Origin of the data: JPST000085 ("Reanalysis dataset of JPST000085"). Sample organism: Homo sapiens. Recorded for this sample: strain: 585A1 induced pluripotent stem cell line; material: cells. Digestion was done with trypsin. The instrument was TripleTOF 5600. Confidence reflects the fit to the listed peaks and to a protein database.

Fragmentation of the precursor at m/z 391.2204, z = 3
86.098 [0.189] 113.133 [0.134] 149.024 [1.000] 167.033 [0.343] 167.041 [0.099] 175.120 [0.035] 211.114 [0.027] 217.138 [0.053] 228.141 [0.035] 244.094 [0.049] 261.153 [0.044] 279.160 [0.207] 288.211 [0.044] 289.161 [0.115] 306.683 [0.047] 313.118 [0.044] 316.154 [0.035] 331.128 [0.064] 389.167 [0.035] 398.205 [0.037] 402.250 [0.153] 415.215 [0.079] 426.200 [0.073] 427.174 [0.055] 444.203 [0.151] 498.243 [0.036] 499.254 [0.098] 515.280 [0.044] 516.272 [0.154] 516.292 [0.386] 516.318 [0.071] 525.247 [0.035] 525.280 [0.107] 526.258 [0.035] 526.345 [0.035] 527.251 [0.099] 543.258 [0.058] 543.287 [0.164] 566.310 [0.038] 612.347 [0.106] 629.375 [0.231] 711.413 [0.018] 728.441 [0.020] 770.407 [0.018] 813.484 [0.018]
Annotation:
ion	m/z
y1	175.120
y2	289.161
y3	402.250
y4	516.292
y5	629.375
y6	728.441
b2	244.094
b3	331.128
b4	444.203
b5	543.287
b7	770.407
y4-NH3	499.254
y5-NH3	612.347
y5-NH3^2	306.683
y6-NH3	711.413
b3-H2O	313.118
b4-H2O	426.200
b4-NH3	427.174
b5-NH3	526.258
internal-DSL	316.154
Imm-L/I	86.098
Sequence: QDSLVINLNR, firm, 99%
Bonds covered: 8 of 9
Protein: FACT complex subunit SPT16 (SUPT16H, Q9Y5B9)
Observed mass: 1170.639 Da